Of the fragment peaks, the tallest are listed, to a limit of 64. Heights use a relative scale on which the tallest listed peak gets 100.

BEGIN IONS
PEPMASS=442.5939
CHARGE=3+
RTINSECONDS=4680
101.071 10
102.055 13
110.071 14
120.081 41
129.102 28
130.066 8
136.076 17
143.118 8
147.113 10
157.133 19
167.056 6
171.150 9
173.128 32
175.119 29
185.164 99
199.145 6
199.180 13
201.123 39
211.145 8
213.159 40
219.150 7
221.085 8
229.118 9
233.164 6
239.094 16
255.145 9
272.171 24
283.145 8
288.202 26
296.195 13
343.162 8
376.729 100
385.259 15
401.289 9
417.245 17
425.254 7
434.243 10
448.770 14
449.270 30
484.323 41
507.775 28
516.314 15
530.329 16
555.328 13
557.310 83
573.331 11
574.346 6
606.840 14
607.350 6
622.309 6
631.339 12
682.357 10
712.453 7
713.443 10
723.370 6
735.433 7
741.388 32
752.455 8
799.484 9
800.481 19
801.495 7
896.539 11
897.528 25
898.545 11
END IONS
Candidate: LVVFDPNIRPR (very high, 99%)
PTMs: none
Elemental formula: C61H100N18O15
Bonds covered: 7 of 10
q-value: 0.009
Measured neutral mass: 1324.760 Da
Stretches of unproven order: P6-R9
What each peak is: Imm-F = 120.081; VV-CO internal = 171.150; y1 = 175.119; a2 = 185.164; VV internal = 199.145; b2 = 213.159; y2-NH3 = 255.145; y2 = 272.171; y6²⁺ = 376.729; y7²⁺ = 434.243; y8²⁺ = 507.775; y9²⁺ = 557.310; y10²⁺ = 606.840; y6 = 752.455

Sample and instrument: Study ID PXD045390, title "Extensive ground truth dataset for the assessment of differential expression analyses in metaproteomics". Digested with trypsin. Spectra were acquired by HCD fragmentation; the instrument was Orbitrap Exploris 480.